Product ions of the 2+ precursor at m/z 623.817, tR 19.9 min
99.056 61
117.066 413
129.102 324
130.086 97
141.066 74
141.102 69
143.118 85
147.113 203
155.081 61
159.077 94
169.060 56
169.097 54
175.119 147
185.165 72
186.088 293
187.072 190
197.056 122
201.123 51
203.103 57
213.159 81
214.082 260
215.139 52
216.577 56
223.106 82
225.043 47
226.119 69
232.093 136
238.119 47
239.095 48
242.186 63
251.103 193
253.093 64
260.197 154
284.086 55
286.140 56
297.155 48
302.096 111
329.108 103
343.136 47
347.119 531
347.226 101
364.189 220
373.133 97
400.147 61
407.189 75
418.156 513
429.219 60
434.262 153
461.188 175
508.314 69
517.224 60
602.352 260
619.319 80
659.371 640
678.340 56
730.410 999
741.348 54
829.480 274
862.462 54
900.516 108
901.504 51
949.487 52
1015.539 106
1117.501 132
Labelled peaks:
y1 147.113
y2 260.197
y3 347.226
y4 434.262
y6 602.352
y7 659.371
y8 730.410
y9 829.480
y10 900.516
y11 1015.539
b2 232.093
b3 347.119
b4 418.156
b5 517.224
y1-H2O 129.102
y1-NH3 130.086
y2-H2O 242.186
b2-H2O 214.082
b3-H2O 329.108
b4-H2O 400.147
a1 117.066
int. AS-H2O 141.066
int. PA-CO 141.102
int. GP 155.081
int. AS 159.077
int. PA 169.097
int. DA 187.072
int. SL 201.123
int. AGP 226.119
int. DAV 286.140
int. AGPA 297.155
Match: [Carbamidomethyl]-SSDAVAGPASSLK, 70%
Measured neutral mass: 1245.619 Da

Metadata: The specimen is from Mus musculus. Experimental condition: strain: C57BL/6; material: knee joint cartilage; health: osteoarthritis (anterior cruciate ligament transection). The protease used was trypsin. Spectra from Q Exactive HF.